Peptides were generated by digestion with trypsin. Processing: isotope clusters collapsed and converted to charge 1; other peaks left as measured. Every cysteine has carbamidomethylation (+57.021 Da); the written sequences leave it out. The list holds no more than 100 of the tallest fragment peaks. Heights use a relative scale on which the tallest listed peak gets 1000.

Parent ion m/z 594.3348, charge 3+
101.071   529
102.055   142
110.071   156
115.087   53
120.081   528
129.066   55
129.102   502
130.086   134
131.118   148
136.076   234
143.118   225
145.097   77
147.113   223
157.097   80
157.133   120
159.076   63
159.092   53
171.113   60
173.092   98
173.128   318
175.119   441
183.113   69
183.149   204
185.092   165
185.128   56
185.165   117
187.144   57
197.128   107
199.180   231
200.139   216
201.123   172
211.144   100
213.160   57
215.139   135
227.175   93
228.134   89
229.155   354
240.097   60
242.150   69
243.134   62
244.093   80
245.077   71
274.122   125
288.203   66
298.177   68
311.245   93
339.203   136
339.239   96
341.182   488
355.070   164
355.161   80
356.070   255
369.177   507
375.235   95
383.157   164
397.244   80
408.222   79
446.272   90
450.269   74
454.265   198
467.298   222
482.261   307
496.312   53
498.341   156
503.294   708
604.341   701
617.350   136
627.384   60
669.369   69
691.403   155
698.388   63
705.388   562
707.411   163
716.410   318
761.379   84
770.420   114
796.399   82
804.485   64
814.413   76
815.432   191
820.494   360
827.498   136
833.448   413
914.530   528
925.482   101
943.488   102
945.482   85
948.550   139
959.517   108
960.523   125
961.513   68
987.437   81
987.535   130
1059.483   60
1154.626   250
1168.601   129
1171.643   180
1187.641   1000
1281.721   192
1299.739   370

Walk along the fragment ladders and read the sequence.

At charge 3+, a precursor m/z of 594.3348 gives a neutral mass of 1779.983 Da.

With water plus a proton (19.018) as the starting point, the y ladder from the C-terminus reads:
y1 175.119: +156.101 = R
y2 288.203: +113.084 = L/I
y3 375.235: +87.032 = S
y4 446.272: +71.037 = A
y5 503.294: +57.022 = G
y6 604.341: +101.047 = T
y7 705.388: +101.047 = T
y8 833.448: +128.060 = Q
y9 961.513: +128.065 = Q
y11 1171.643: +210.130 = a gap, perhaps L/I + P
y12 1299.739: +128.096 = K
Beyond the last y ion, up to the whole peptide (MH+): 481.25 = an unresolved gap

b series from the N-terminal end, starting value H+ (1.007):
b? 369.177: +368.170 = an unresolved gap
b? 482.261: +113.084 = L/I
b? 707.411: +225.150 = a gap, perhaps K + P
b? 820.494: +113.083 = L/I
b? 948.550: +128.056 = Q

Across the two ladders, b 707.411 to the complement of y 1171.643: 97.06 = P

The steps fix [368.170 Da]LKPLQQTTGASLR, where a mass stands for residues that they leave open. Each L may be isoleucine.

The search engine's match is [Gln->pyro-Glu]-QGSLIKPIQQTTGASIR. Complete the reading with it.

[Gln->pyro-Glu]-QGSL weighs 368.170, for the gap of 368.170.
Total: 1779.984 Da calculated, 1779.983 Da from the precursor.

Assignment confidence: secure
Explained peaks:
101.071 imm(Q)
175.119 y1
288.203 y2
339.203 PIQ internal
339.239 IKP internal
341.182 a4
369.177 b4
375.235 y3
408.222 y8-H2O++
446.272 y4
454.265 a5
467.298 KPIQ internal
482.261 b5
503.294 y5
604.341 y6
705.388 y7
707.411 b7
815.432 y8-H2O
820.494 b8
833.448 y8
943.488 y9-H2O
948.550 b9
961.513 y9
1154.626 y11-NH3
1171.643 y11
1281.721 y12-H2O
1299.739 y12